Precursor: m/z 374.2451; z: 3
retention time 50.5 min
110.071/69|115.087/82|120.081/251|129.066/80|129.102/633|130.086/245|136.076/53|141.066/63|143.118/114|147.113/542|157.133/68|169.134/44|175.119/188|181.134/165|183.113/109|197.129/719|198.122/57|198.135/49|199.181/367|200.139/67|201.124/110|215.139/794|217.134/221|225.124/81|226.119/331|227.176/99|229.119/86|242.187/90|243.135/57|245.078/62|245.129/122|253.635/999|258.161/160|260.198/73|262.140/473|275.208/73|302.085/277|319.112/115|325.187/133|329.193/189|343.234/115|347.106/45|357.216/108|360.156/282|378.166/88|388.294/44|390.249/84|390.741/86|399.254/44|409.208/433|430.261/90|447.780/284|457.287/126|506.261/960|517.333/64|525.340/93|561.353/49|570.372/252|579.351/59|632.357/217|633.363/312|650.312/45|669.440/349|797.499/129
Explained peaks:
  175.119 y1
  199.181 a2
  227.176 b2
  329.193 y3
  390.741 y7-NH3^2
  399.254 y7^2
  447.780 y8^2
  457.287 y4
  570.372 y5
  669.440 y6
  797.499 y7
Suggested sequence: ILPQVIKPGR [high]
Formula: C52H93N15O12; Mass error: +0.6 ppm; Share of listed intensity explained: 16%; Cleavages seen: 7 of 9; Source protein: TIGR03960 family B12-binding radical SAM protein (GQ588_12875, A0A857DM38); Residues: 16-25; Neutral mass: 1119.713 Da

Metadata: The sample analysed here came from Dehalobacter restrictus. The proteins had been digested by trypsin. Acquired on Orbitrap Exploris 480 with HCD.